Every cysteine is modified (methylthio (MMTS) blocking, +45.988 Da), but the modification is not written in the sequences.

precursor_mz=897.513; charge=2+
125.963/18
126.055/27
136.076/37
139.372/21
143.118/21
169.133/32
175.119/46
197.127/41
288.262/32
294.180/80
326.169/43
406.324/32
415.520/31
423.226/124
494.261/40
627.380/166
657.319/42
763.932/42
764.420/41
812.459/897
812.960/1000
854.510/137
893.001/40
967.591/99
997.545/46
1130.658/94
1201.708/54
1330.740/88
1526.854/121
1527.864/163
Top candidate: GLPPVEAYLNIPEIIR
Probability: 0.99
Modifications: none
Molecular formula: C84H136N20O23
Calculated monoisotopic mass: 1793.0087 Da
Share of listed intensity explained: 89%
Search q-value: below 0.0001
Protein: Pyruvate carboxylase, mitochondrial isoform X1 (LOC103506729, A0A3Q0IMQ9)
Precursor neutral mass: 1793.011 Da
Stretches of unproven order: G1-L2, P4-V5, E6-A7, N10-I11, P12-I15
What each peak is: 136.08 is imm. Y | 143.12 is a2 | 169.13 is int. PV-CO | 175.12 is y1 | 197.13 is int. PV | 294.18 is int. PPV | 326.17 is int. PVE | 423.23 is int. PPVE | 494.26 is int. PPVEA | 627.38 is y5 | 763.93 is y13 2+ | 812.46 is y14 2+ | 812.96 is y14 2+ isotope | 854.51 is y7 | 967.59 is y8 | 1130.66 is y9 | 1330.74 is y11 | 1526.85 is y13 | 1527.86 is y13 isotope

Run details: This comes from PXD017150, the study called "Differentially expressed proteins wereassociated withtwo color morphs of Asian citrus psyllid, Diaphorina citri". Source organism: Diaphorina citri. Enzyme: trypsin. Instrument of acquisition: Q Exactive.